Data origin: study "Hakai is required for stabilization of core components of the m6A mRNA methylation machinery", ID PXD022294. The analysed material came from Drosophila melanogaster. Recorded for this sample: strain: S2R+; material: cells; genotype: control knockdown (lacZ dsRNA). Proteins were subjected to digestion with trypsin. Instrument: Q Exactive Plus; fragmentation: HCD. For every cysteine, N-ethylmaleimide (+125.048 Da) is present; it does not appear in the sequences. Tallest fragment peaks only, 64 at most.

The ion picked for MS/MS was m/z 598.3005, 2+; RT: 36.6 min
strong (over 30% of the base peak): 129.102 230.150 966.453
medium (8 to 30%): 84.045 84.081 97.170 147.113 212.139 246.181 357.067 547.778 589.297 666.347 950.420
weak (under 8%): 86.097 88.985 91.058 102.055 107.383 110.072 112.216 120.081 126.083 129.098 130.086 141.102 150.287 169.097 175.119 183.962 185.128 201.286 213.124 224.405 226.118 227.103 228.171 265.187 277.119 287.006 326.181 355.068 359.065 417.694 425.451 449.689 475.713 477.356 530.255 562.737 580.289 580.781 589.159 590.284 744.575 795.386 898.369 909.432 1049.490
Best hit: TKGNESGFEVK
Confidence in the match: 99%
Modified residues: none | Chemical formula: C51H82N14O19 | Mass error: -1.4 ppm | Explained intensity: 72% | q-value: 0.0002 | Source protein: GH01576p (msk, Q86NK4) | Organism: Drosophila melanogaster | Measured neutral mass: 1194.586 Da | Order not shown by the fragments: S6-E9
Peaks accounted for: [(147.113, "y1"), (246.181, "y2"), (666.347, "y6"), (795.386, "y7"), (909.432, "y8"), (966.453, "y9"), (547.778, "y10++"), (230.150, "b2"), (530.255, "b5"), (950.420, "b9"), (475.713, "b9++"), (1049.490, "b10"), (129.102, "y1-H2O"), (130.086, "y1-NH3"), (228.171, "y2-H2O"), (212.139, "b2-H2O"), (213.124, "b2-NH3"), (589.297, "parent-H2O++"), (277.119, "int FE"), (84.045, "imm. E-H2O"), (84.081, "imm. K-NH3"), (102.055, "imm. E"), (120.081, "imm. F")]